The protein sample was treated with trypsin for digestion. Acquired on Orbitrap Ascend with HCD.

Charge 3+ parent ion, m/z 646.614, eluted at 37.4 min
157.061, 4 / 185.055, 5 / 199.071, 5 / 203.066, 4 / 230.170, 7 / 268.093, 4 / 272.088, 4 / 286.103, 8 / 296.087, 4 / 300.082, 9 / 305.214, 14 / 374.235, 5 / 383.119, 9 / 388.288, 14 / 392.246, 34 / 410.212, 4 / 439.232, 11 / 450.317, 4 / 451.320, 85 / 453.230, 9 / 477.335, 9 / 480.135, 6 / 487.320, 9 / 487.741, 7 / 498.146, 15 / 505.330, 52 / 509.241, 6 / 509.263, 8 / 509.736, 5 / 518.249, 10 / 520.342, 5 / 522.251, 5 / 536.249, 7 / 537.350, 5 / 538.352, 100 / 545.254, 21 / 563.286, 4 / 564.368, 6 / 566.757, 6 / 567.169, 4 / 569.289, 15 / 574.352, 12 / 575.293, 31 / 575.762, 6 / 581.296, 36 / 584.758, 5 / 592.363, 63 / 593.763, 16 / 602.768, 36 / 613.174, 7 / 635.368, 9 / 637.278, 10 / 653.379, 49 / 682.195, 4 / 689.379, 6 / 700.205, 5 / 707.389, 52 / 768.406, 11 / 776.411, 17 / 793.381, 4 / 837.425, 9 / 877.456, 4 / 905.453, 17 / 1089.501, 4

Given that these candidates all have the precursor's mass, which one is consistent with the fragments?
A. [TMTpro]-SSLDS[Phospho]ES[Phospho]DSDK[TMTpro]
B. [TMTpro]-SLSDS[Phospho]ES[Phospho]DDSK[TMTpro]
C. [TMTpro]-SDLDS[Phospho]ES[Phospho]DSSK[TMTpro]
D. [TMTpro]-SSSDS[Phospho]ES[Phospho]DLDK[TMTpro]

B, peptide [TMTpro]-SLSDS[Phospho]ES[Phospho]DDSK[TMTpro]. Matches (b and y ions) = 6 for A, 8 for B, 3 for C and 2 for D.

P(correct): 0.99
Fragment ions: SD-18 internal = 185.055 | SD internal = 203.066 | whole tag = 305.214 | b1 = 392.246 | y1 = 451.320 | a2 = 477.335 | b2-18 = 487.320 | b2 = 505.330 | y2-18 = 520.342 | y2 = 538.352 | a3 = 564.368 | b3-18 = 574.352 | b3 = 592.363 | y3-18 = 635.368 | y3 = 653.379 | b4-18 = 689.379 | b4 = 707.389 | y4 = 768.406 | b5-98 = 776.411 | y5-98 = 837.425 | b6-98 = 905.453